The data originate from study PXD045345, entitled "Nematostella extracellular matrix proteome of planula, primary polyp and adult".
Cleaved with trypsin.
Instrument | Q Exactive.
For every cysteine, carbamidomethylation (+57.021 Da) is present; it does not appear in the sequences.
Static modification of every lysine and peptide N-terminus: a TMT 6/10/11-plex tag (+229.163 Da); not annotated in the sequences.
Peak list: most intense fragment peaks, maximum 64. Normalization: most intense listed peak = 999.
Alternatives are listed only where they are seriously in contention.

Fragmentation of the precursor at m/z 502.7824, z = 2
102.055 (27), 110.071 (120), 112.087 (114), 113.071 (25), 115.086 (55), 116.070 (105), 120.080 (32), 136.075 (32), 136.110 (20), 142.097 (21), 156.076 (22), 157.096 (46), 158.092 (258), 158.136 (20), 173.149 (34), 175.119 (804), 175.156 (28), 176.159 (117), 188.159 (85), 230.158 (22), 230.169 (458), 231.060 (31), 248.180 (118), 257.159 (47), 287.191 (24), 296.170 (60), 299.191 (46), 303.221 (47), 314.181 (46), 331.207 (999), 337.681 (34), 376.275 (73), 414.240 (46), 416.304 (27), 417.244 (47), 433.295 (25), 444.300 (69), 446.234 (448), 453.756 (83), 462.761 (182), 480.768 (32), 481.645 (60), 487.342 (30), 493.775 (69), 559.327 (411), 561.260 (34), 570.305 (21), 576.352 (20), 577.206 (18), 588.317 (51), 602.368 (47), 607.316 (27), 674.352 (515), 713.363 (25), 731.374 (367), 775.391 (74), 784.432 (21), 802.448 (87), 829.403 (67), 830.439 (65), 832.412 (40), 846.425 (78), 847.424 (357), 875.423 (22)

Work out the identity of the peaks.
331.207 -> y3; 175.119 -> y1; 674.352 -> b4; 230.169 -> intact tag; 446.234 -> y4; 559.327 -> b3; 731.374 -> b5; 158.092 -> y1-NH3; 112.087 -> imm R-NH3; 802.448 -> a6; 493.775 -> precursor-H2O^2; 444.300 -> b2; 830.439 -> b6; 257.159 -> y2-NH3; 303.221 -> a1; 157.096 -> GV internal; 314.181 -> y3-NH3; 561.260 -> y5; 231.060 -> DD internal; 416.304 -> a2; 713.363 -> b5-H2O

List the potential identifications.
TLDDGVR
Confidence: 0.99